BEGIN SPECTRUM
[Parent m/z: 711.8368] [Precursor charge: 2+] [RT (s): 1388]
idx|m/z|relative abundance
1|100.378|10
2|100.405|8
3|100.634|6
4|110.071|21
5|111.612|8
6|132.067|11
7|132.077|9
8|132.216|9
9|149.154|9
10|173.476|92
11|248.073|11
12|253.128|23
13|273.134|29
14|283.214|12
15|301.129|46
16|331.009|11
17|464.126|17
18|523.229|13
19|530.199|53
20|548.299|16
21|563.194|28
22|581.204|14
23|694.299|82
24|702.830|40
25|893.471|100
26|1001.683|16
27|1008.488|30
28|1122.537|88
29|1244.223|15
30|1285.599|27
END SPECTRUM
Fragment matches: 548.299 = y6 | 893.471 = y9 | 1008.488 = y10 | 1122.537 = y11 | 1285.599 = y12 | 301.129 = b2 | 530.199 = b4 | 273.134 = a2 | 702.830 = precursor-H2O^2 | 110.071 = imm H
Peptide matches: {"HYNDPTFASSGVK": 0.90}
Formula: C63H91N17O21 | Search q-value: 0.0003 | Protein match: Plasma membrane ATPase (SJAG_01129, B6JZT9) | Protein positions: 233-245 | Observed mass: 1421.659 Da | Order not fixed by the main ion series: P5-F7, A8-K13

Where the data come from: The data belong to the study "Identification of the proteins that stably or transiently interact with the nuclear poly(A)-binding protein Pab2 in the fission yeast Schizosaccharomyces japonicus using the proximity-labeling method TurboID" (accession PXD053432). Sample organism: Schizosaccharomyces japonicus. The study asks which proteins stably or transiently associate with the nuclear poly(A)-binding protein Pab2 in fission yeast Schizosaccharomyces japonicus, as part of work on Pab2's role in centromeric heterochromatin. Biotinylated proteins from a strain expressing Pab2-TurboID were compared with those from the untagged parental strain. Recorded for this sample: material: vegetative cells; genotype: Pab2-TurboID fusion; treatment: bait: Pab2-TurboID proximity labeling; extract: streptavidin enrichment of biotinylated proteins. Digestion was done with trypsin. The measurements used Orbitrap Fusion as the mass spectrometer and HCD for fragmentation.